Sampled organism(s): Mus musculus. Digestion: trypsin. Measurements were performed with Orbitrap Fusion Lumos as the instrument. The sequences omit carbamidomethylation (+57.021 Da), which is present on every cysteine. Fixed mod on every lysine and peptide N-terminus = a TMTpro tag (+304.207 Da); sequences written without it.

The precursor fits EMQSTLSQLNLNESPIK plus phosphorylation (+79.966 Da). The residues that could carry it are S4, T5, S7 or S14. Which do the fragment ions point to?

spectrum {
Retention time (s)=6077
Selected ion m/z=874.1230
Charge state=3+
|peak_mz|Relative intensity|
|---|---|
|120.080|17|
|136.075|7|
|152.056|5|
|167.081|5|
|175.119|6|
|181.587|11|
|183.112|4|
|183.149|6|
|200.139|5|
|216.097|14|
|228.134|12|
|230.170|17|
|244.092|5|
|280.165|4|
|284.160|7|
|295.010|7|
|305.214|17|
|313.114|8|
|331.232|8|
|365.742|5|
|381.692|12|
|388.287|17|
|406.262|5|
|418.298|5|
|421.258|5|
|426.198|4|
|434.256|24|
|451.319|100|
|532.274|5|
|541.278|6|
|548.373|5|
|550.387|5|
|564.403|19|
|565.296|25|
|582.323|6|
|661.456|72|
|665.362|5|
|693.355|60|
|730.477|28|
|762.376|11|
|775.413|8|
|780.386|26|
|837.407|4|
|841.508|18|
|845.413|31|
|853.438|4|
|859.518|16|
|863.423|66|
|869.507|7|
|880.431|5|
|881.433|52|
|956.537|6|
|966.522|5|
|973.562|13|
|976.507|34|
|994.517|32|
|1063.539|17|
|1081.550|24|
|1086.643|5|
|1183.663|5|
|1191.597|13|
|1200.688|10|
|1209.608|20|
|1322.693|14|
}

Evidence: b7 at 1081.550, b8 at 1209.608 and b9 at 1322.693. Fits S14. Does not fit S7. What is seen for b5 at 881.433, b6 at 994.517 and b7 at 1081.550 fits S14 and does not fit T5. Ion evidence (b4 at 780.386, b5 at 881.433 and b6 at 994.517) fits S14, not S4. EMQSTLSQLNLNES[Phospho]PIK, modified at S14.

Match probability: 99%
Fragment ions: 451.319 -> y1; 564.403 -> y2; 661.456 -> y3; 331.232 -> y3(2+); 434.256 -> b1; 565.296 -> b2; 693.355 -> b3; 780.386 -> b4; 881.433 -> b5; 994.517 -> b6; 1081.550 -> b7; 1209.608 -> b8; 1322.693 -> b9; 730.477 -> y4-98; 365.742 -> y4-98(2+); 859.518 -> y5-98; 973.562 -> y6-98; 1086.643 -> y7-98; 1200.688 -> y8-98; 762.376 -> b4-18; 863.423 -> b5-18; 976.507 -> b6-18; 1063.539 -> b7-18; 1191.597 -> b8-18; 406.262 -> a1; 665.362 -> a3; 853.438 -> a5; 966.522 -> a6; 200.139 -> int(LN-28); 216.097 -> int(QS); 228.134 -> int(LN); 244.092 -> int(NE); 305.214 -> whole tag